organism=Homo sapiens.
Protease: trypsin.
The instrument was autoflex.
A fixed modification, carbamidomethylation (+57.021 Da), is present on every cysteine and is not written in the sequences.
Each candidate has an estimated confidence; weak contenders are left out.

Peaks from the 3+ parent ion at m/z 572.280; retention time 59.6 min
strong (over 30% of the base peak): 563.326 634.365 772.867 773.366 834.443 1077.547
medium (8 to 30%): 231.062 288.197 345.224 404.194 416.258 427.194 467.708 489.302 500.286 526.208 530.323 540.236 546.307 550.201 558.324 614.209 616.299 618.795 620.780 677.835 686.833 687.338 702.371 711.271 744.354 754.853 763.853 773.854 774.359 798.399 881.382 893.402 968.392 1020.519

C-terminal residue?
Arginine, written R.

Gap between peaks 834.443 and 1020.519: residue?
Here the gap is 186.076, a match for tryptophan (W) with its residue mass of 186.079.

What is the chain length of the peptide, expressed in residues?
Number of residues: 17.

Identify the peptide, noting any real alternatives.
GLGDTGHGWAEAFAGIR (confidence 0.99)

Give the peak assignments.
{"345.22": "y3+ +GIR", "416.26": "y4+ +A", "563.33": "y5+ +F", "634.37": "y6+ +A", "834.44": "y8+ +AE", "1020.52": "y9+ +W", "1077.55": "y10+ +G", "686.83": "y13++ +TGH", "744.35": "y14++ +D", "772.87": "y15++ +G", "881.38": "b9+", "546.31": "y5-NH3+", "677.84": "y13-H2O++", "763.85": "y15-H2O++", "467.71": "b10-H2O++", "687.34": "y13++ M+1", "773.37": "y15++ M+1"}

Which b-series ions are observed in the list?
b9.